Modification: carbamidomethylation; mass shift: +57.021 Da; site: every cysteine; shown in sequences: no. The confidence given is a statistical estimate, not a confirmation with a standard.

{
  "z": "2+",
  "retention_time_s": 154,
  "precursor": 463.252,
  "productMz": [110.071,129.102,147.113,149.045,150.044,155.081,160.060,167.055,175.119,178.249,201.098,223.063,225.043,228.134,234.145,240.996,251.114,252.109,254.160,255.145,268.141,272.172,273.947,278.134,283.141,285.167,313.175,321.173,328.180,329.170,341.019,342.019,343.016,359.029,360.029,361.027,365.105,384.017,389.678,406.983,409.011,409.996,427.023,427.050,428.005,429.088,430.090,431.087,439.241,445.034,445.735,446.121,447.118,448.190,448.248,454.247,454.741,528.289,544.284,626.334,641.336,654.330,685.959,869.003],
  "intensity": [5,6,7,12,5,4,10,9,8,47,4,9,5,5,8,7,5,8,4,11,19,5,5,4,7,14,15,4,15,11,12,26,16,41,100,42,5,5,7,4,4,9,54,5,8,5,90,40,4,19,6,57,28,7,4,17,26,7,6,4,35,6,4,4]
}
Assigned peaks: 175.119 y1, 254.160 y2-H2O, 255.145 y2-NH3, 268.141 b2-NH3, 272.172 y2, 285.167 b2, 321.173 y6 2+, 439.241 b4, 454.247 parent-H2O 2+, 454.741 parent-NH3 2+, 544.284 y5, 626.334 a6, 641.336 y6, 654.330 b6
Peptide matches:
  QRPGQSPR (65%)
  something else (35%)

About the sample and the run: Sampled organism(s): Homo sapiens. Recorded for this sample: material: blood plasma IgG; clinical group: healthy control. Peptides were produced with trypsin as the protease. Setup: Orbitrap Fusion Lumos, HCD.